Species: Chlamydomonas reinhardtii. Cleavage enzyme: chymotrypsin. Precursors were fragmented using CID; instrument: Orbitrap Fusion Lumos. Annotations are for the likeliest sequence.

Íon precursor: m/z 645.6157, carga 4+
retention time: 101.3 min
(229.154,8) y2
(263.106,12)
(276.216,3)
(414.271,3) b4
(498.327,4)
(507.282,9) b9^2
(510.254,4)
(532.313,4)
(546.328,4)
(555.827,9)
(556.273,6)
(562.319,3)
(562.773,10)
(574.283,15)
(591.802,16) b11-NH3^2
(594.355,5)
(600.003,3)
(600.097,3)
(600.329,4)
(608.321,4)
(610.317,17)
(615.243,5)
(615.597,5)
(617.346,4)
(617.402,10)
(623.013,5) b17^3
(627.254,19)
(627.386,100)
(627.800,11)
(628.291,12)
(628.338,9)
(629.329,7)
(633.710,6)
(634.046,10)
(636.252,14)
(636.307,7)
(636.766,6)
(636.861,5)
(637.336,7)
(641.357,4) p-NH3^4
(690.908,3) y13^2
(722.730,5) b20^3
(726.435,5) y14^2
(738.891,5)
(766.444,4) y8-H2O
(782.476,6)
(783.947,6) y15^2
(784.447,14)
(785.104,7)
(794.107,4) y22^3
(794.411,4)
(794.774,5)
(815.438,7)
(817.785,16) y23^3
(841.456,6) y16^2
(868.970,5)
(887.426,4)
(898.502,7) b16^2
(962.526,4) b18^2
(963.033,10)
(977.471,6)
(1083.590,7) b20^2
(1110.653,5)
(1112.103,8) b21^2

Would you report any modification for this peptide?
None.

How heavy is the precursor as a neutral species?
2578.434 Da, the result of (m/z minus 1.00728) times 4.

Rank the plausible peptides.
KAITNKEIDDAIDRIVAGLEGKPL
Certainty: secure

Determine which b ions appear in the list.
b4, b9, b16, b17, b18, b20 and b21.

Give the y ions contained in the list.
y2, y13, y14, y15, y16, y22 and y23.

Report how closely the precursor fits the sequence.
The calculated m/z equals 645.6155; accordingly, the error equals +0.3 ppm.